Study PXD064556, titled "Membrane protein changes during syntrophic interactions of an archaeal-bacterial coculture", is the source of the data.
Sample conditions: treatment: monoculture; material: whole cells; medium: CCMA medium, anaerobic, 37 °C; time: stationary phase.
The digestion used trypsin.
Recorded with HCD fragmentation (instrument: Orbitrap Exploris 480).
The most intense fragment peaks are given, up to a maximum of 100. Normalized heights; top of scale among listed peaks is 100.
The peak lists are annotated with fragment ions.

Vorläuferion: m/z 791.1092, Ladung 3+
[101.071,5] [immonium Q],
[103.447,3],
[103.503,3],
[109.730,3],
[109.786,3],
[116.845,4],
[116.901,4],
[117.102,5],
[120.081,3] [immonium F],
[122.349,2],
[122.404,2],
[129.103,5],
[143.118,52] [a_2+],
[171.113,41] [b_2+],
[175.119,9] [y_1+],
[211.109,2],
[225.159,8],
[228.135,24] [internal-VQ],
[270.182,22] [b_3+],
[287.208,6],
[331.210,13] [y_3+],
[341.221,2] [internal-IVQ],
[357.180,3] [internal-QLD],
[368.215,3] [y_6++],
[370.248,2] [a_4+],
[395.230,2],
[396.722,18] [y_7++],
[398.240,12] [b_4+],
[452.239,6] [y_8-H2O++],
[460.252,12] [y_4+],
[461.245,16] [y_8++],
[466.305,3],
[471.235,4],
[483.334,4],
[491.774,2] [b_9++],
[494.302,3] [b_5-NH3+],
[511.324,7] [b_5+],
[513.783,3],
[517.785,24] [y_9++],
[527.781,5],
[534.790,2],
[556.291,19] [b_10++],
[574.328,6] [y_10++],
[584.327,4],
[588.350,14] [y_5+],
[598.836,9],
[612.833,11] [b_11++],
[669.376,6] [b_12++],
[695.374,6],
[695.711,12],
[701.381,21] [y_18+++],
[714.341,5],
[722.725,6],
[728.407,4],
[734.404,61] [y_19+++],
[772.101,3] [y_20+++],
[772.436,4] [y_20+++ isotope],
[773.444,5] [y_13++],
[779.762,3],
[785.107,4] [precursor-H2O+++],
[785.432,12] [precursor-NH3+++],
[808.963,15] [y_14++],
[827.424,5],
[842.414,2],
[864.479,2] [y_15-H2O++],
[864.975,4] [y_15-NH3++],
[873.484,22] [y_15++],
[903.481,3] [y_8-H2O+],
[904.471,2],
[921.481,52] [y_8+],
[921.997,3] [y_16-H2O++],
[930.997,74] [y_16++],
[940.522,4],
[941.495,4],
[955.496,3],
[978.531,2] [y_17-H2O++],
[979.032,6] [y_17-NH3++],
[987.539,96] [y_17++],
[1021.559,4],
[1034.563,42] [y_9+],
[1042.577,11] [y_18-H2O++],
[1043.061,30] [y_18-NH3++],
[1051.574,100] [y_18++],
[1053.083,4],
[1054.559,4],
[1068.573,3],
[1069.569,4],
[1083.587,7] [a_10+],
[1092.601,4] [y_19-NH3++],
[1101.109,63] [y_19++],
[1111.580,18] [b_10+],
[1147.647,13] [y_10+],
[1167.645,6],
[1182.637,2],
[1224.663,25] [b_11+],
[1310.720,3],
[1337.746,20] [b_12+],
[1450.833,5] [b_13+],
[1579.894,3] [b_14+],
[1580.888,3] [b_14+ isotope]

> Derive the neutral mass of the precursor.
Result 2370.306 Da; calc: (m/z − 1.00728) × 3.

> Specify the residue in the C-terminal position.
Arginine (R)

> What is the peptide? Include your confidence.
GIVQLDEARELIIEGFKEGVR
Probability: 0.99